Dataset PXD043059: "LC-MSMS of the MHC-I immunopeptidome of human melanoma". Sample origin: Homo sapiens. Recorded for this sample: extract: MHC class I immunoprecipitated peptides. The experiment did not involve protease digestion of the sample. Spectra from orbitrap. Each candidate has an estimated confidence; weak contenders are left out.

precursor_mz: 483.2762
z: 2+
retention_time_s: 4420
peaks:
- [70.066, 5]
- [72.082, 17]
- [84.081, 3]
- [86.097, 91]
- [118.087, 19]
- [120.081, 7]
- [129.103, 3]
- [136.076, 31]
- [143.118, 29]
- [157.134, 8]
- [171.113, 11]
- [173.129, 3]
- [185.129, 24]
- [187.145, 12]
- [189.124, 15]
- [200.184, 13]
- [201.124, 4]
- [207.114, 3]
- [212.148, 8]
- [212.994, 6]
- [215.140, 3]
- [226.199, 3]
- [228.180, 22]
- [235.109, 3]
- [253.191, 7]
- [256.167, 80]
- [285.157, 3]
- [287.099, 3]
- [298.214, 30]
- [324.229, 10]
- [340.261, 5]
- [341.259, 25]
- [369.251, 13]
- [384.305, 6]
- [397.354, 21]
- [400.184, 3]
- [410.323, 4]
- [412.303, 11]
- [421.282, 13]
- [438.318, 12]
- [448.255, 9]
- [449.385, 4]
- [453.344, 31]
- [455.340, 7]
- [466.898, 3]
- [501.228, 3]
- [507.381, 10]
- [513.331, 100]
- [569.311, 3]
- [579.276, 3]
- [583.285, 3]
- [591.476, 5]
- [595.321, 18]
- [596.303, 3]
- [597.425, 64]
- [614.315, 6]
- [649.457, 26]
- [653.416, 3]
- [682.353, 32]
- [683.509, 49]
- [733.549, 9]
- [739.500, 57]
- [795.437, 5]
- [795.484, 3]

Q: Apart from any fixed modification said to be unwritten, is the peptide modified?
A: Nope.

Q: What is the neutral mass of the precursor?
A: Mass (neutral) 964.538 Da, computed as (m/z − 1.00728) × 2.

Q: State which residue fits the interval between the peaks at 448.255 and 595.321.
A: For a gap of 147.066, the match is phenylalanine (F), with residue mass 147.068.

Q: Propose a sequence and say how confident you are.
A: GLLSFSRSV [98%]

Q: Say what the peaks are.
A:
| m/z | ion |
|---|---|
| 72.082 | Imm-V |
| 86.097 | Imm-L/I |
| 118.087 | y1 |
| 120.081 | Imm-F |
| 143.118 | a2 |
| 171.113 | b2 |
| 448.255 | y4 |
| 595.321 | y5 |
| 682.353 | y6 |
| 795.437 | y7 |

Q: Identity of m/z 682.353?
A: What appears at m/z 682.353 is y6, namely the last 6 residues (SFSRSV), charge 1+.

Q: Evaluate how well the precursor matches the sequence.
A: We calculate m/z 483.2744, so the error is +3.8 ppm.

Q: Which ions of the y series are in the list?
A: y1, y4, y5, y6 and y7.

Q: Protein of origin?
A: Alpha-1,2-mannosyltransferase ALG9 (ALG9, Q9H6U8), residues 422 to 430.